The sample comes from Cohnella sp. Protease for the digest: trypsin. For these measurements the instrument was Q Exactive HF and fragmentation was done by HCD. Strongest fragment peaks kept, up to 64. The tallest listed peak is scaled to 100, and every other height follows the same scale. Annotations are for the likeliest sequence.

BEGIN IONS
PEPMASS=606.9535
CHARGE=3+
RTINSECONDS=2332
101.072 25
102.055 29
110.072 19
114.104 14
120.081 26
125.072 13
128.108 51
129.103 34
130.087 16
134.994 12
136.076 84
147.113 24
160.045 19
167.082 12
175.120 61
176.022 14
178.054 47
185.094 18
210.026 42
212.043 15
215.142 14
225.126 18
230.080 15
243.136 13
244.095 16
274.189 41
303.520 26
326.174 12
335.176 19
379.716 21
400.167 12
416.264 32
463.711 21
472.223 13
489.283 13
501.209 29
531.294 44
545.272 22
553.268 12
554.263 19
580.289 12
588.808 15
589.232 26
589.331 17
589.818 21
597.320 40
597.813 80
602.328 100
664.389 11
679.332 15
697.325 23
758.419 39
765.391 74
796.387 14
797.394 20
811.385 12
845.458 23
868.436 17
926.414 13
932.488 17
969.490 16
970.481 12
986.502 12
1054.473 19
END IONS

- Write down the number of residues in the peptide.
  Number of residues: 15.

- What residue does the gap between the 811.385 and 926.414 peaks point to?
  A residue mass of 115.027, that of aspartate (D), matches the observed gap of 115.029.

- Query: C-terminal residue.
  Arginine [R].

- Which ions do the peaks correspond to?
  602.328 is y5; 136.076 is Y immonium; 765.391 is y6; 175.120 is y1; 531.294 is y4; 416.264 is y3; 501.209 is b4; 120.081 is F immonium; 101.072 is Q immonium; 697.325 is b6; 463.711 is b8^2; 1054.473 is b9; 110.072 is H immonium; 554.263 is int PVNDQ; 679.332 is b6-H2O; 926.414 is b8; 400.167 is b3; 811.385 is b7

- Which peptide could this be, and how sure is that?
  - FDHTPVNDQYADLQR [very strong, 99%]

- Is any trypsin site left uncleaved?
  No.

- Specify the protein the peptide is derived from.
  Ribonuclease J (rnj, A0ABT6TJX5, Cohnella hashimotonis), residues 168 to 182.